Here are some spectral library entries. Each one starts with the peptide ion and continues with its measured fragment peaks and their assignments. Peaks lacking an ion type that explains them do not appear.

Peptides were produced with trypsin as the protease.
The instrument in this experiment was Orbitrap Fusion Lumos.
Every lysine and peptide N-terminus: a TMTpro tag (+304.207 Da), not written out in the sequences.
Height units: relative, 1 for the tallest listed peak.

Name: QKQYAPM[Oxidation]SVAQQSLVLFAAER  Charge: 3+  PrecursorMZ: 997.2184
175.118|0.147 <y1>
446.236|0.165 <y4>
497.320|0.405 <b3^2>
578.850|0.498 <b4^2>
593.302|0.196 <y5>
614.369|1.000 <b5^2>
975.884|0.484 <prec-64^3>
1005.569|0.323 <y9>
1133.630|0.174 <y10>
1156.696|0.216 <b4>
1227.732|0.220 <b5>
1261.685|0.328 <y11>
1332.727|0.437 <y12>
1518.828|0.145 <y14>
1698.922|0.223 <y16-64>
Conf.: 0.99